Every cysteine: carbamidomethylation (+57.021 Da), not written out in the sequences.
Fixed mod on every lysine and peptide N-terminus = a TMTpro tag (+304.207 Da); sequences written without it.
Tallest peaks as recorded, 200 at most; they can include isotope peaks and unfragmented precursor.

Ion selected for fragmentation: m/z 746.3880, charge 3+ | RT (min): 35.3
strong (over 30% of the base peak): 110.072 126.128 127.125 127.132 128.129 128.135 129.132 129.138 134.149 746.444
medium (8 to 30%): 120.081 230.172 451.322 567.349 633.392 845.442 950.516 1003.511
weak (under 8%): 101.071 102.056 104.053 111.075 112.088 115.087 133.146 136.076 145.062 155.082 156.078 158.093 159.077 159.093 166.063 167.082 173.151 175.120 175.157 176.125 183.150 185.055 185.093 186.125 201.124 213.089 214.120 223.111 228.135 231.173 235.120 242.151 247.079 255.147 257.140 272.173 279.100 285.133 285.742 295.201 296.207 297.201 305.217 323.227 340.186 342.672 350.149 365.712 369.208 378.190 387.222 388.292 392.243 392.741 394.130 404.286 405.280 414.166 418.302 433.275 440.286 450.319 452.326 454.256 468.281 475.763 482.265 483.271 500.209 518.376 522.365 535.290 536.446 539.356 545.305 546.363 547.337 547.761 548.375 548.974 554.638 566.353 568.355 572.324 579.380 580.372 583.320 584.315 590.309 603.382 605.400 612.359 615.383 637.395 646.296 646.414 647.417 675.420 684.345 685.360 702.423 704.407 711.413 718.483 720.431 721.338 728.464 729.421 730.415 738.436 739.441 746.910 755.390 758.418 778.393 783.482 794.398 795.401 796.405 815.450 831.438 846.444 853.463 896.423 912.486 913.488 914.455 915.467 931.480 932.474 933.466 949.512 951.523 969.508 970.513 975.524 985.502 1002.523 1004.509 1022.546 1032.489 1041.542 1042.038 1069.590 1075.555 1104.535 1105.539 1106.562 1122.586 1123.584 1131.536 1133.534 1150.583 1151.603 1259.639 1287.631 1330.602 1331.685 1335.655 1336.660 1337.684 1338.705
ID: YVYDSAFHPDTGEK 0.99
Precursor mass error: +5.5 ppm; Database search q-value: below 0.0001; Source protein: Sideroflexin-3 (Sfxn3, Q91V61); Location: 72-85; Stretches of unproven order: G12-E13
Peak labels: 102.056: Imm-E; 110.072: Imm-H; 111.075: Imm-H isotope; 120.081: Imm-F; 126.128: reporter; 127.125: reporter; 127.132: reporter; 128.129: reporter; 128.135: reporter; 129.132: reporter; 129.138: reporter; 133.146: reporter; 134.149: reporter; 136.076: Imm-Y; 159.077: internal SA; 185.093: internal PD-28; 213.089: internal PD; 235.120: internal HP; 279.100: internal YD; 305.217: intact tag; 350.149: internal HPD; 440.286: a1; 451.322: y1; 452.326: y1 isotope; 468.281: b1; 475.763: y6^2; 535.290: y7-18^2; 539.356: a2; 567.349: b2; 568.355: b2 isotope; 637.395: y3; 702.423: a3; 720.431: y4-18; 730.415: b3; 738.436: y4; 739.441: y4 isotope; 845.442: b4; 846.444: b4 isotope; 853.463: y5; 914.455: b5-18; 915.467: b5-18 isotope; 932.474: b5; 950.516: y6; 951.523: y6 isotope; 985.502: b6-18; 1003.511: b6; 1004.509: b6 isotope; 1122.586: a7; 1123.584: a7 isotope; 1150.583: b7; 1259.639: a8; 1287.631: b8

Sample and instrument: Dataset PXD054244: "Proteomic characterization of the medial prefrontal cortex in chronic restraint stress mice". Organism of origin: Mus musculus. Sample details: material: medial prefrontal cortex. Proteolysis: trypsin. The mass spectrometer used for acquisition was Orbitrap Fusion Lumos.